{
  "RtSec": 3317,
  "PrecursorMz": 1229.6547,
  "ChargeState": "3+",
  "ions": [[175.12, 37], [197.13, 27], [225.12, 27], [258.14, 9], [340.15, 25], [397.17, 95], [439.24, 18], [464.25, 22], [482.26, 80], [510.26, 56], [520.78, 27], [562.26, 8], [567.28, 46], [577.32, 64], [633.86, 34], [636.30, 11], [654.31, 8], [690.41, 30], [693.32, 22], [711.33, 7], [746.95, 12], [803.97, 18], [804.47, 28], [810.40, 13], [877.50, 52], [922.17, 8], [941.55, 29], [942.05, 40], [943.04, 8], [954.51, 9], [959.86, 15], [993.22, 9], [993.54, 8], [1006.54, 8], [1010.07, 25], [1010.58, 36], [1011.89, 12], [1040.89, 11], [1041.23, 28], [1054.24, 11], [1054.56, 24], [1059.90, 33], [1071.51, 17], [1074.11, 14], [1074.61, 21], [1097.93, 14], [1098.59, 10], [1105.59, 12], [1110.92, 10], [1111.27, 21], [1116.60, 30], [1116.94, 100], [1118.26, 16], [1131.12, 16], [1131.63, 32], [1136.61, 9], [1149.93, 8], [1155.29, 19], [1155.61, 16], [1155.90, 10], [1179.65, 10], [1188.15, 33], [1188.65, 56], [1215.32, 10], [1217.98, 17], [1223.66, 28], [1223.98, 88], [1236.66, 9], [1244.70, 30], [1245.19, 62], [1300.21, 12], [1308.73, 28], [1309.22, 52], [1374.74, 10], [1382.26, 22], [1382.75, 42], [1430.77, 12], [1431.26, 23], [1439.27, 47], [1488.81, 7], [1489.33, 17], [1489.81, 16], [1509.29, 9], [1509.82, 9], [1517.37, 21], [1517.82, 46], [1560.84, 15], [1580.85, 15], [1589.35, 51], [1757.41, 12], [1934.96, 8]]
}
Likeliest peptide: [-17.0265]-QIDGIGSGVNFQLNNQHKFNILILYSTTRKER
Confidence: 99%
Modified residues: cyclisation to pyroglutamate on the N-terminus | Chemical formula: C164H260N48O49 | Precursor error: +2.5 ppm | Share of listed intensity explained: 72% | Cleavages seen: 24 of 31 | Protein match: F-box only protein 4 (FBXO4, Q9UKT5) | Residues: 213-244 | Protein's organism: Homo sapiens | Order not fixed by the main ion series: Q1-I2, K18-F19, S26-E31
Labelled peaks:
ion	m/z
y1	175.12
y7^2	439.24
y8^2	520.78
y9^2	577.32
y10^2	633.86
y11^2	690.41
y12^2	746.95
y13^2	803.97
y15^2	941.55
y16^2	1010.07
y17^2	1074.11
y18^2	1131.12
y19^2	1188.15
y20^2	1244.70
y21^2	1308.73
y22^2	1382.26
y23^2	1439.27
y24^2	1488.81
y26^2	1560.84
y27^2	1589.35
y29^3	1116.60
b2	225.12
b3	340.15
b4	397.17
b5	510.26
b6	567.28
b7	654.31
b8	711.33
b9	810.40
b11	1071.51
y9-17	1136.61
y19-17^2	1179.65
y21-17^2	1300.21
y23-17^2	1430.77
y27-17^2	1580.85
b7-18	636.30
b8-18	693.32
a2	197.13
a5	482.26
parent-18^3	1223.66
parent-17^3	1223.98
int(KE)	258.14
y13^2 isotope	804.47
y15^2 isotope	942.05
y16^2 isotope	1010.58
y17^2 isotope	1074.61
y29^3 isotope	1116.94
y18^2 isotope	1131.63
y19^2 isotope	1188.65
y20^2 isotope	1245.19
y21^2 isotope	1309.22
y23-17^2 isotope	1431.26

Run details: Derived from Homo sapiens. Protease: trypsin. The spectra were recorded with HCD fragmentation.